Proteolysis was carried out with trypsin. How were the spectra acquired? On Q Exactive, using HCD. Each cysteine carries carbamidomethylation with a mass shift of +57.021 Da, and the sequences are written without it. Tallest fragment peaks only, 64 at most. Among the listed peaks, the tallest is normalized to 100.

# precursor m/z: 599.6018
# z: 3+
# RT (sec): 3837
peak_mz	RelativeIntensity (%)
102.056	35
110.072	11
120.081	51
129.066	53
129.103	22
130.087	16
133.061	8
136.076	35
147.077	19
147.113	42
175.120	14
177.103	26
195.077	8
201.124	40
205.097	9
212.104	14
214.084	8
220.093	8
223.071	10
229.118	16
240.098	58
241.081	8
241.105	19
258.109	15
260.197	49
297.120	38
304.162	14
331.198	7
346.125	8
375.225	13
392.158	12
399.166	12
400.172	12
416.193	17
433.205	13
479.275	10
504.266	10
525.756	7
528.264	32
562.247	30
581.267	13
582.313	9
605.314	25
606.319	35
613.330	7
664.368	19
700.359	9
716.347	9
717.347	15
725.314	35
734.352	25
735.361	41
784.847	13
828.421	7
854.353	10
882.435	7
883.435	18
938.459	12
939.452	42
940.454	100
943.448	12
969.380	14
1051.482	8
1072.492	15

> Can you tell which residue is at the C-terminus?
Arginine, written R.

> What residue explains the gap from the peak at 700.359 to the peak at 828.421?
Peak-to-peak difference 128.062; matches glutamine (Q), residue mass 128.059.

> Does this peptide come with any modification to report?
Yes; deamidation on N5.

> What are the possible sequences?
DLIRN[Deamidated]SQDEYEEER
Confidence: strong
Not ruled out: n/a

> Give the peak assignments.
immonium E 102.056
immonium Y 136.076
y1 175.120
a2 201.124
b2 229.118
y2 304.162
y3 433.205
y4 562.247
b5 613.330
b6 700.359
y5 725.314
y12(2+) 784.847
b7 828.421
y6 854.353
b8 943.448
y7 969.380
b9 1072.492

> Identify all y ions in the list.
y1, y2, y3, y4, y5, y6, y7 and y12.

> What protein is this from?
Signal recognition particle subunit SRP72 (srp72, A0AC58H971, Danio rerio), residues 131 to 144 (other genes whose proteins hold it: 2).

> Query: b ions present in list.
b2, b5, b6, b7, b8 and b9.

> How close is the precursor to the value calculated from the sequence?
Referenced to the computed m/z of 599.6026, the error is -1.4 ppm.